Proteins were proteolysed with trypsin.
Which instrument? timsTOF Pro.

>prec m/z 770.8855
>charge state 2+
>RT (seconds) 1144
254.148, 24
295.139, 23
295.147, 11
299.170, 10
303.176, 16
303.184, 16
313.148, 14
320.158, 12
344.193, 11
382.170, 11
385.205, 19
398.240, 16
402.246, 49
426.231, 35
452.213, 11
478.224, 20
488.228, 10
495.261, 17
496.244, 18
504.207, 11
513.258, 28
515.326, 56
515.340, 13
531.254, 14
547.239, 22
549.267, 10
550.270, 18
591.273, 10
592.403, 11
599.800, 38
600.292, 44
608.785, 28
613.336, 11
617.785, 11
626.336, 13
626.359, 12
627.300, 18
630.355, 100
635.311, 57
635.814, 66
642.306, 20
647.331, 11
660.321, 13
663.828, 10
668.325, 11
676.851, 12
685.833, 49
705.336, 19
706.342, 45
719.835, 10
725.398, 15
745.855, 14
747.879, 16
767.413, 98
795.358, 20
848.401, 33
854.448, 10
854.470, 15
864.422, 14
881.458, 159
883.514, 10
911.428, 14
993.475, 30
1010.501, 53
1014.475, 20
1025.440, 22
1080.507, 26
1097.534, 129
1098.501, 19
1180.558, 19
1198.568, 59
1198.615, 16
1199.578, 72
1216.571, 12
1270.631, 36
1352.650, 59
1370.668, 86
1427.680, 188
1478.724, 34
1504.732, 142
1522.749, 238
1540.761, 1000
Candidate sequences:
- LGTATSENHDLVQR, probability 0.99
Mods: none
Chemical formula: C63H105N21O24
Theoretical neutral mass: 1539.7641 Da
Precursor error: -5.0 ppm
Bond coverage: 12 of 13
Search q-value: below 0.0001
Source protein: Fc receptor-like protein 5 (LOC116050848, A0A8D0DB36)
Protein positions: 246-259
Order not fixed by the main ion series: Q13-R14
Fragment annotation:
254.148  b3-H2O
303.176  y2
402.246  y3
426.231  b5-H2O
513.258  b6-H2O
515.326  y4
549.267  y9²⁺
591.273  y10-NH3²⁺
599.800  y10²⁺
613.336  y5-NH3
630.355  y5
635.311  y11²⁺
635.814  y11²⁺ isotope
642.306  b7-H2O
660.321  b7
685.833  y12²⁺
705.336  y13-H2O²⁺
767.413  y6
864.422  y7-NH3
881.458  y7
911.428  b9
993.475  y8-NH3
1010.501  y8
1080.507  y9-NH3
1097.534  y9
1180.558  y10-H2O
1198.568  y10
1199.578  y10 isotope
1352.650  y12-H2O
1370.668  y12
1427.680  y13
1540.761  prec